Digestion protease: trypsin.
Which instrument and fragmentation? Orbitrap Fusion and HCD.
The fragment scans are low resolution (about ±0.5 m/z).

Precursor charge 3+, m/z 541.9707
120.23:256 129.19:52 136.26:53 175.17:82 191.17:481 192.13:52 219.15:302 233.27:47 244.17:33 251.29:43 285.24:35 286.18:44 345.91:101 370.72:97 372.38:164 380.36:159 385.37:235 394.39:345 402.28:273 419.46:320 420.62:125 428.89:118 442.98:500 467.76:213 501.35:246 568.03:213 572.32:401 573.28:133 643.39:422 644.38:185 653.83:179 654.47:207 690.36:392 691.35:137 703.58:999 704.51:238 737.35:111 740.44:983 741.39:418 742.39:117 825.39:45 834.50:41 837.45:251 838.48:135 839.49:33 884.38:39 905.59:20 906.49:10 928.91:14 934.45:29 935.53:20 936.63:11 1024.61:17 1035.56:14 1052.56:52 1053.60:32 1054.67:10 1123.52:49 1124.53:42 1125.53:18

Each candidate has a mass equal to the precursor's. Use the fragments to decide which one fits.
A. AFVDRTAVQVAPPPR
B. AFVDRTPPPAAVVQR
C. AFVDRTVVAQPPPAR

Best fit: B

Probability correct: 99%
Ions assigned:
m/z 120.23: F immonium
m/z 175.17: y1+
m/z 191.17: a2+
m/z 219.15: b2+
m/z 251.29: y4++
m/z 285.24: y2-H2O+
m/z 286.18: y2-NH3+
m/z 345.91: b6++
m/z 370.72: y7++
m/z 385.37: b7-H2O++
m/z 394.39: b7++
m/z 402.28: y3+
m/z 419.46: y8++
m/z 442.98: b8++
m/z 467.76: y9++
m/z 501.35: y4+
m/z 572.32: y5+
m/z 573.28: y5+ 13C
m/z 643.39: y6+
m/z 644.38: y6+ 13C
m/z 653.83: y12++
m/z 690.36: b6+
m/z 691.35: b6+ 13C
m/z 703.58: y13++
m/z 740.44: y7+
m/z 741.39: y7+ 13C
m/z 837.45: y8+
m/z 838.48: y8+ 13C
m/z 884.38: b8+
m/z 934.45: y9+
m/z 935.53: y9+ 13C
m/z 1035.56: y10+
m/z 1052.56: b10+
m/z 1053.60: b10+ 13C
m/z 1123.52: b11+
m/z 1124.53: b11+ 13C